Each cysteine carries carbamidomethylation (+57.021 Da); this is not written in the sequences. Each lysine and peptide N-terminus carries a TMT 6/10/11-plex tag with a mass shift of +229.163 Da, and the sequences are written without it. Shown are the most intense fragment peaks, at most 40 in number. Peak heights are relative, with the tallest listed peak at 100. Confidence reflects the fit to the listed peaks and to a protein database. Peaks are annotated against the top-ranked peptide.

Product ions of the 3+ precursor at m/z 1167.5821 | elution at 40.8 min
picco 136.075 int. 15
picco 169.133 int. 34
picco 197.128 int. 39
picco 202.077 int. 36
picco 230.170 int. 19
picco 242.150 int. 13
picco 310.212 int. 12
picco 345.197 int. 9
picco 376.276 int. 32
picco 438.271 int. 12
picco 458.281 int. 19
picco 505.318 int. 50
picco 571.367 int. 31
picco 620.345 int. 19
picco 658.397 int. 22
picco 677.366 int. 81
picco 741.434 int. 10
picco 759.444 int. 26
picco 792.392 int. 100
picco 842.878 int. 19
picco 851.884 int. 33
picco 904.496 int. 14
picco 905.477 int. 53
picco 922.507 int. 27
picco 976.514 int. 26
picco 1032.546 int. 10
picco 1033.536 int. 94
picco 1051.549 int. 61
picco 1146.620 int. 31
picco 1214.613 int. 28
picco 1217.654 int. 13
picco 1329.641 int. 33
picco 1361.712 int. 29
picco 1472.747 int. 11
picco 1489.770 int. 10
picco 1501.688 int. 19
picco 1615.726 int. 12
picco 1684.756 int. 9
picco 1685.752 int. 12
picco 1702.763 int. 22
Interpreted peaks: {"376.276": "y1+", "505.318": "y2+", "620.345": "y3+", "677.366": "y4+", "792.392": "y5+", "905.477": "y6+", "976.514": "y7+", "1033.536": "y8+", "1146.620": "y9+", "1217.654": "y10+", "1361.712": "y12+", "1489.770": "y13+", "345.197": "b1+", "458.281": "b2+", "571.367": "b3+", "658.397": "b4+", "759.444": "b5+", "922.507": "b6+", "1051.549": "b7+", "1214.613": "b8+", "1329.641": "b9+", "1501.688": "b11+", "1615.726": "b12+", "1702.763": "b13+", "1472.747": "y13-NH3+", "741.434": "b5-H2O+", "904.496": "b6-H2O+", "1684.756": "b13-H2O+", "169.133": "internal PV-CO", "197.128": "internal PV", "242.150": "internal IQ", "310.212": "internal PVI", "438.271": "internal PVIQ", "136.075": "immonium Y", "230.170": "intact tag", "1685.752": "b13-H2O+ isotope"}
Assignment: DLLSTYEYDGDNSPVIQGSALGALN[Deamidated]GDEK (secure, 99%)
Modifications: deamidation on N25
Bond coverage: 24 of 28
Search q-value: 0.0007
From protein: Elongation factor Tu (tuf, A0A0N0ZV85)
Observed mass: 3499.724 Da

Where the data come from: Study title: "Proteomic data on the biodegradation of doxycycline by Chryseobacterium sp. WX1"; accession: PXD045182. Sample organism: Chryseobacterium sp. P567. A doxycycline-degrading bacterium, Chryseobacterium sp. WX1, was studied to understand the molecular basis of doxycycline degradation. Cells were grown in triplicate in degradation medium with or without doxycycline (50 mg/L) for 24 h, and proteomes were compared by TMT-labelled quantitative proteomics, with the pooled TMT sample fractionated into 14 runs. Experimental condition: strain: WX1; material: cells; time: 24 h; medium: doxycycline degradation medium. Proteins were subjected to digestion with trypsin. These are HCD spectra acquired on Orbitrap Exploris 480.